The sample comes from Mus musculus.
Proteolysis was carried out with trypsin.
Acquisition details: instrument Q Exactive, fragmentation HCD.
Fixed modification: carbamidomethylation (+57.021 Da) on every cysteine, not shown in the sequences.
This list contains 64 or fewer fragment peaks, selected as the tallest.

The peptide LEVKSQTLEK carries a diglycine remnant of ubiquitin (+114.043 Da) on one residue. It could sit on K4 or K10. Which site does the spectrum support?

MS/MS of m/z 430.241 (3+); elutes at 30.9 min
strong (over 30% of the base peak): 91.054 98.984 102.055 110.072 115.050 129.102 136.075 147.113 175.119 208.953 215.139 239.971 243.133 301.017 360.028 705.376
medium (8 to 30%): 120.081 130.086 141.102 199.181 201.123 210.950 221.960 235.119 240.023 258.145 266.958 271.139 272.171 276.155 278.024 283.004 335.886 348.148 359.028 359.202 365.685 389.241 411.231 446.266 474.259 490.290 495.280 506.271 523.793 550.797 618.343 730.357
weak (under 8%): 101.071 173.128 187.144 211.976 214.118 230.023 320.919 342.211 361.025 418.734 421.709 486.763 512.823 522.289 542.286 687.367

Site: K4. Peptide: LEVK(+114.04)SQTLEK. Ion evidence (y1 at 147.113, y4 at 490.290 and y6 at 705.376) fits K4, not K10.

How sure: confident
Annotated peaks:
215.139	a2
243.133	b2
129.102	y1-H2O
705.376	y6
147.113	y1
102.055	immonium E
490.290	y4
276.155	y2
523.793	y8^2
130.086	y1-NH3
258.145	y2-H2O
389.241	y3
474.259	y7^2
618.343	y5
101.071	immonium Q
687.367	y6-H2O